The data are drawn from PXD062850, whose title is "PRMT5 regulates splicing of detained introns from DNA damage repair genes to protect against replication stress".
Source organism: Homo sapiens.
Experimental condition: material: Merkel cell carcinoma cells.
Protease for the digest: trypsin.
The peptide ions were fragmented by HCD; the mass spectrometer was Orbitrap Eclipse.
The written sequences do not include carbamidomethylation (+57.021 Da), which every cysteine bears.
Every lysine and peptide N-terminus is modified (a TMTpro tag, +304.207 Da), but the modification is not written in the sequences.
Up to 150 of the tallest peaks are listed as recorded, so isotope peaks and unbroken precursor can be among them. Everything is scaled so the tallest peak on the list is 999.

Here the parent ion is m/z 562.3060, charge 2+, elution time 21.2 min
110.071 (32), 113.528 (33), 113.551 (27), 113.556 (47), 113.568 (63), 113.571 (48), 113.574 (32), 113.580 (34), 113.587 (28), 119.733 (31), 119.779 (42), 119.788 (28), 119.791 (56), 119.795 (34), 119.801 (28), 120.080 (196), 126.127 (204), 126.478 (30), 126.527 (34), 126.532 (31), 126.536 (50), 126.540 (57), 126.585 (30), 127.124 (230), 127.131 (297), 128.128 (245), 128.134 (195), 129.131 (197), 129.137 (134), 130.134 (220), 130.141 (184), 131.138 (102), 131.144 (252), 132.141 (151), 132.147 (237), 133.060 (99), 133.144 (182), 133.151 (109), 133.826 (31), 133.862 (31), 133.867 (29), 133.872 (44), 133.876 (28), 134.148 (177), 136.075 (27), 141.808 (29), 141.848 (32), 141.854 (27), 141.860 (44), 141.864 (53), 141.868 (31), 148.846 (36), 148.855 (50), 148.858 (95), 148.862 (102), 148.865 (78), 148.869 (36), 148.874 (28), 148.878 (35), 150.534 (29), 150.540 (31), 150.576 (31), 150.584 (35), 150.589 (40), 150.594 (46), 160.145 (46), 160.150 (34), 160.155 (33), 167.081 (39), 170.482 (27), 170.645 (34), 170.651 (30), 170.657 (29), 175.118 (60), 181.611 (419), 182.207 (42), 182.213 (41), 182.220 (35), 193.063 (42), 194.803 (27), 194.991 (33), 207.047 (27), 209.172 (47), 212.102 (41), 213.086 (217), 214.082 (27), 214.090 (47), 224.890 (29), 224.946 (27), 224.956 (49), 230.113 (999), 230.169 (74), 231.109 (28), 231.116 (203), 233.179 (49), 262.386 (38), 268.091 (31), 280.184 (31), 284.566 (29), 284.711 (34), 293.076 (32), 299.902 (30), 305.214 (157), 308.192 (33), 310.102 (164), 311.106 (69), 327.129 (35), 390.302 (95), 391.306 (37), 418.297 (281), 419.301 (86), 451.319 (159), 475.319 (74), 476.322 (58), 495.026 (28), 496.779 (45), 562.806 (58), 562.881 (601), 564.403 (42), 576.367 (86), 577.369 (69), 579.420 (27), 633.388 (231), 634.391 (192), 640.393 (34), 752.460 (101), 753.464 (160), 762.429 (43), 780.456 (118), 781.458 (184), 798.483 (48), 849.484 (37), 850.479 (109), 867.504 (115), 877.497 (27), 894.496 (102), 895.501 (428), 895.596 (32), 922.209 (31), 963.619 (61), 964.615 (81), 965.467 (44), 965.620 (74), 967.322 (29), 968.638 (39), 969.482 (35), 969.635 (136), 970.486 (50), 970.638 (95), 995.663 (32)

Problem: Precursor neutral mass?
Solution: 1122.597 Da, found by subtracting 1.00728 from the m/z and multiplying the difference by 2.

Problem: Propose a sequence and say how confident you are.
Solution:
#1 LGTGFNPN, probability 98%

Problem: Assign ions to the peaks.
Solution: 230.113 y2, 418.297 b1, 475.319 b2, 576.367 b3, 633.388 b4, 780.456 b5, 894.496 b6, 212.102 y2-H2O, 213.086 y2-NH3, 327.129 y3-NH3, 390.302 a1, 752.460 a5, 120.080 imm. F, 305.214 whole tag, 126.127 reporter ion, 127.124 reporter ion, 127.131 reporter ion, 128.128 reporter ion, 128.134 reporter ion, 129.131 reporter ion, 129.137 reporter ion, 130.134 reporter ion, 130.141 reporter ion, 131.138 reporter ion, 131.144 reporter ion, 132.141 reporter ion, 132.147 reporter ion, 133.144 reporter ion, 133.151 reporter ion, 134.148 reporter ion, 214.090 y2-NH3 isotope, 231.116 y2 isotope, 391.306 a1 isotope, 419.301 b1 isotope, 634.391 b4 isotope

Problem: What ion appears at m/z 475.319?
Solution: m/z 475.319 represents b2, namely the first 2 residues (LG), charge 1+.

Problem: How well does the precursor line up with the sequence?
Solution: Computed m/z 562.3070, giving -1.7 ppm error.

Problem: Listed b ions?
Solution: b1, b2, b3, b4, b5 and b6.

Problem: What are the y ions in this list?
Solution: y2.